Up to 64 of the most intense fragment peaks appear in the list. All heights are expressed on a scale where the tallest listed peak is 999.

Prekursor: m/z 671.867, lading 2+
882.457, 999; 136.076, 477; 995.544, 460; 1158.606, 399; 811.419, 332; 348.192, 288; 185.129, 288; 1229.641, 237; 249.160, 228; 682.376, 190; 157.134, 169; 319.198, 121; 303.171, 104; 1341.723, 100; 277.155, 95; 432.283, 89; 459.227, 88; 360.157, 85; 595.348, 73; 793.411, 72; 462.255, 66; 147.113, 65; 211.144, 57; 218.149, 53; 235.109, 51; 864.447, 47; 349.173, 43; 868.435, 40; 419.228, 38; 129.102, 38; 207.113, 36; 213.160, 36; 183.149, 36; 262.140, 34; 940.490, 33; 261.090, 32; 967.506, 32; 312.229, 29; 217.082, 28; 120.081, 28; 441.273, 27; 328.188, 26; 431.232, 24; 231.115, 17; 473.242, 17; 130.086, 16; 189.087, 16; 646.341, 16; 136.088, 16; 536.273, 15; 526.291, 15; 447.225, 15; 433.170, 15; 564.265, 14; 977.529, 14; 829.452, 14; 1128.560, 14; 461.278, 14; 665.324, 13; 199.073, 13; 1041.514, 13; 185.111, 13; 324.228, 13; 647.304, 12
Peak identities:
| m/z | ion |
|---|---|
| 882.457 | y8 |
| 136.076 | immonium Y |
| 995.544 | y9 |
| 1158.606 | y10 |
| 811.419 | y7 |
| 348.192 | b3 |
| 185.129 | b2 |
| 1229.641 | y11 |
| 249.160 | YL-28 internal |
| 682.376 | y6 |
| 157.134 | a2 |
| 319.198 | y3 |
| 277.155 | YL internal |
| 432.283 | y4 |
| 595.348 | y5 |
| 793.411 | y7-18 |
| 147.113 | y1 |
| 218.149 | y2 |
| 235.109 | AY internal |
| 864.447 | y8-18 |
| 419.228 | AYLA internal |
| 129.102 | y1-18 |
| 207.113 | AY-28 internal |
| 217.082 | ES internal |
| 130.086 | y1-17 |
| 189.087 | ES-28 internal |
| 977.529 | y9-18 |
| 461.278 | b4 |
| 199.073 | ES-18 internal |
Possible sequences:
1) IAYLAESYLTAK, 99%
Modifications: none
Molecular formula: C63H99N13O19
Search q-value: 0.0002
Taxon: Trichoplusia ni
Measured neutral mass: 1341.719 Da

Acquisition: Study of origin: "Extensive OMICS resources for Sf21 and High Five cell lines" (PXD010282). The study's record names Spodoptera frugiperda and Trichoplusia ni. Sample details: strain: High Five; material: cells; extract: tryptic peptides, high pH reversed-phase prefractionated; method: MaxQuant Andromeda peak list, HCD FTMS. Proteins were proteolysed with trypsin. Peaks come from MaxQuant's processed lists, in which most multiply charged fragments are given as 1+.